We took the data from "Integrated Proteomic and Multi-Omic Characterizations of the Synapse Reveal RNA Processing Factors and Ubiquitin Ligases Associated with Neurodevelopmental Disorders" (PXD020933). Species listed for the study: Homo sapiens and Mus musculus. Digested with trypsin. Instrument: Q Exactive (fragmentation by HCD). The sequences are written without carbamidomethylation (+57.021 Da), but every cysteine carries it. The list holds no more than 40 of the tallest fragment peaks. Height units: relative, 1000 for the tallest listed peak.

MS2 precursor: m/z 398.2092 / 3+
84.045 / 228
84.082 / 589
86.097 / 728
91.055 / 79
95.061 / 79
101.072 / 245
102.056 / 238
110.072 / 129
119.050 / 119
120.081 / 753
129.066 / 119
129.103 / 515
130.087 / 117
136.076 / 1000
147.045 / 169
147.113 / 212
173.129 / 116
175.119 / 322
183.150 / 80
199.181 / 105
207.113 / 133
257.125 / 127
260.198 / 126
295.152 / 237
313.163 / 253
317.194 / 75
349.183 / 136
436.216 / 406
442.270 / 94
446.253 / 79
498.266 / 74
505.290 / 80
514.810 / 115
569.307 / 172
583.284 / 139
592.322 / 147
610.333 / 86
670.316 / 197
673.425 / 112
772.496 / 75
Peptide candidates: {"(+42.01)-RGGPISFSSSR": 0.80}
Peak annotations:
84.045 / 228 "unknown"
84.082 / 589 "unknown"
86.097 / 728 "imm. L/I"
91.055 / 79 "unknown"
95.061 / 79 "unknown"
101.072 / 245 "unknown"
102.056 / 238 "unknown"
110.072 / 129 "unknown"
119.050 / 119 "unknown"
120.081 / 753 "imm. F"
129.066 / 119 "unknown"
129.103 / 515 "unknown"
130.087 / 117 "unknown"
136.076 / 1000 "unknown"
147.045 / 169 "unknown"
147.113 / 212 "unknown"
173.129 / 116 "unknown"
175.119 / 322 "y(1)+"
183.150 / 80 "unknown"
199.181 / 105 "unknown"
207.113 / 133 "unknown"
257.125 / 127 "unknown"
260.198 / 126 "unknown"
295.152 / 237 "b(3)-H2O+"
313.163 / 253 "b(3)+"
317.194 / 75 "unknown"
349.183 / 136 "y(3)+"
436.216 / 406 "y(4)+"
442.270 / 94 "unknown"
446.253 / 79 "unknown"
498.266 / 74 "unknown"
505.290 / 80 "b(5)-H2O+"
514.810 / 115 "unknown"
569.307 / 172 "unknown"
583.284 / 139 "y(5)+"
592.322 / 147 "b(6)-H2O+"
610.333 / 86 "b(6)+"
670.316 / 197 "y(6)+"
673.425 / 112 "unknown"
772.496 / 75 "unknown"